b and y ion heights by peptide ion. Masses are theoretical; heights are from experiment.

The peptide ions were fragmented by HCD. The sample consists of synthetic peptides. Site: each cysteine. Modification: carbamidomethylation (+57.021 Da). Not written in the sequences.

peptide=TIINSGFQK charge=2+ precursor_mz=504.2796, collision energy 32
147.113; 3 [y1]
215.139; 42 [b2]
240.134; 2 [y4++]
275.171; 7 [y2]
328.223; 2 [b3]
397.214; 2 [y7++]
422.240; 4 [y3]
442.266; 1 [b4]
479.261; 7 [y4]
529.298; 1 [b5]
566.293; 20 [y5]
680.336; 41 [y6]
793.420; 100 [y7]
906.504; 2 [y8]

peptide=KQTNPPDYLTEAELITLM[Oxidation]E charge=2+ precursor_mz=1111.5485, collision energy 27
295.096; 100 [y2]
358.208; 4 [b3]
408.180; 37 [y3]
472.251; 23 [b4]
509.228; 57 [y4]
569.304; 4 [b5]
622.312; 18 [y5]
644.314; 4 [b11++]
679.833; 12 [b12++]
744.354; 45 [b13++]
781.384; 8 [b7]
800.896; 51 [b14++]
857.438; 18 [b15++]
907.962; 28 [b16++]
935.475; 4 [y8]
944.447; 6 [b8]
964.504; 17 [b17++]
1038.022; 18 [b18++]
1057.531; 14 [b9]
1158.579; 5 [b10]
1287.622; 4 [b11]
1358.659; 4 [b12]
1487.701; 5 [b13]
1713.869; 4 [b15]

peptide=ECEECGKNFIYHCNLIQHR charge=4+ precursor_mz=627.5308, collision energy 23
175.119; 9 [y1]
277.164; 5 [y4++]
290.081; 19 [b2]
312.178; 10 [y2]
414.205; 4 [y9+++]
419.123; 4 [b3]
440.236; 75 [y3]
470.743; 7 [y7++]
500.922; 6 [y11+++]
538.937; 5 [y12+++]
539.272; 31 [y8++]
553.320; 26 [y4]
581.635; 4 [y13+++]
600.642; 35 [y14+++]
620.804; 100 [y9++]
653.986; 59 [y15+++]
677.346; 46 [y10++]
697.000; 44 [y16+++]
740.014; 93 [y17+++]
750.880; 16 [y11++]
780.448; 6 [y6]
807.902; 20 [y12++]
940.478; 4 [y7]
977.898; 5 [b15++]

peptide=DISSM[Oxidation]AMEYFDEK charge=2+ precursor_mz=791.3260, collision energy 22
229.118; 48 [b2]
276.155; 16 [y2]
316.150; 16 [b3]
391.182; 13 [y3]
538.251; 43 [y4]
677.271; 100 [y11++]
701.314; 31 [y5]
1032.434; 11 [y8]
1179.470; 25 [y9]
1266.502; 13 [y10]
1353.534; 40 [y11]

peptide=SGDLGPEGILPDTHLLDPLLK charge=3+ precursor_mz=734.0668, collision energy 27
145.061; 6 [b2]
147.113; 5 [y1]
260.088; 90 [b3]
260.197; 6 [y2]
373.172; 16 [b4]
430.193; 39 [b5]
470.334; 54 [y4]
474.797; 2 [y8++]
525.321; 15 [y9++]
527.246; 2 [b6]
582.835; 1 [y10++]
585.361; 5 [y5]
631.361; 33 [y11++]
656.289; 4 [b7]
687.903; 31 [y12++]
698.445; 6 [y6]
713.310; 3 [b8]
744.445; 7 [y13++]
772.956; 31 [y14++]
811.529; 6 [y7]
826.394; 5 [b9]
837.477; 10 [y15++]
865.933; 3 [b17++]
886.004; 92 [y16++]
914.514; 100 [y17++]
939.478; 4 [b10]
948.588; 2 [y8]
971.056; 7 [y18++]
1028.570; 2 [y19++]
1049.635; 3 [y9]
1151.558; 1 [b12]
1261.715; 26 [y11]
1374.799; 6 [y12]

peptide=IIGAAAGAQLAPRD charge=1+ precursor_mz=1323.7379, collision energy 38
227.175; 39 [b2]
284.197; 59 [b3]
355.234; 52 [b4]
387.199; 100 [y3]
426.271; 59 [b5]
458.236; 57 [y4]
497.308; 27 [b6]
554.330; 59 [b7]
571.320; 47 [y5]
625.367; 61 [b8]
699.378; 14 [y6]
753.425; 56 [b9]
770.416; 13 [y7]
866.509; 36 [b10]
898.474; 19 [y9]
969.511; 16 [y10]
1097.570; 15 [y12]
1190.700; 30 [b13]

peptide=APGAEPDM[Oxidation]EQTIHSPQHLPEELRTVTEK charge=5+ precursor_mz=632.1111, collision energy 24
147.113; 9 [y1]
169.097; 12 [b2]
226.119; 7 [b3]
297.156; 7 [b4]
401.219; 4 [y10+++]
423.756; 21 [y7++]
426.198; 18 [b5]
438.914; 3 [y11+++]
588.648; 5 [y15+++]
601.325; 100 [y10++]
614.941; 29 [b17+++]
634.334; 19 [y16+++]
638.278; 7 [b7]
652.635; 34 [b18+++]
657.867; 11 [y11++]
672.029; 8 [y17+++]
697.306; 5 [b13++]
705.711; 22 [y18+++]
726.396; 9 [y12++]
771.015; 9 [b21+++]
791.412; 16 [y20+++]
853.378; 10 [b16++]
911.117; 8 [y23+++]
921.907; 6 [b17++]